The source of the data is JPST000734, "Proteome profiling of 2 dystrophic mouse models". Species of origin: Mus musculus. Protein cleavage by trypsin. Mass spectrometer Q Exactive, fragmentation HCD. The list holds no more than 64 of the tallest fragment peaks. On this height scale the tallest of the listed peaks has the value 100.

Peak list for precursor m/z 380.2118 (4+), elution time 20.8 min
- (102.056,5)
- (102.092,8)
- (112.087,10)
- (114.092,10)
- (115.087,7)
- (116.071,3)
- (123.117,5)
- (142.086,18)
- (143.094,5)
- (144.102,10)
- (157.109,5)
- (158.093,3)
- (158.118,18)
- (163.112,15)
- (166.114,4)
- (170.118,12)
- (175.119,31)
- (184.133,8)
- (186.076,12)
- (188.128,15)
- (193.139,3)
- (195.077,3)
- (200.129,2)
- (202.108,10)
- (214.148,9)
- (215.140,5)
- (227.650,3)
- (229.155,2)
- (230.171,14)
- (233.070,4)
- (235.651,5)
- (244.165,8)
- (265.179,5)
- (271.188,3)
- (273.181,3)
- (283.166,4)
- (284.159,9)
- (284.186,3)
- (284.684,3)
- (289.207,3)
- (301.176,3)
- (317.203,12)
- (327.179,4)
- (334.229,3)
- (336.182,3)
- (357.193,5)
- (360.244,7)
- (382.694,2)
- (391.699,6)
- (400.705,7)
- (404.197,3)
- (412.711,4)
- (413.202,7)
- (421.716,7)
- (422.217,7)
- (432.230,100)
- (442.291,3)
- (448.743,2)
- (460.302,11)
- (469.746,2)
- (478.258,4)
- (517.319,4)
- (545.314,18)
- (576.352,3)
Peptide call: [TMT6plex]-SDLLEEDRRR
Conf.: 90%
Elemental formula: C59[13C]4H109N20[15N]O22
Calculated mass: 1516.8161 Da
Bonds covered: 6 of 9
Taxon: Mus musculus
Measured neutral mass: 1516.818 Da
Fragment ions: b(2) (432.230) | y(1) (175.119) | b(3) (545.314) | y(3)^3+ (163.112) | cleaved tag (230.171) | b(1) (317.203) | Imm-R-NH3 (112.087) | y(3)^2+ (244.165) | y(6)-H2O^2+ isotope (422.217) | y(6)-H2O^2+ (421.716) | y(1)-H2O (157.109) | y(3)-NH3^2+ (235.651) | Imm-E (102.056) | y(5)-H2O^2+ (357.193) | y(2)^2+ (166.114) | a(3) (517.319) | y(7)-H2O^2+ (478.258) | y(1)-NH3 (158.093) | a(1) (289.207)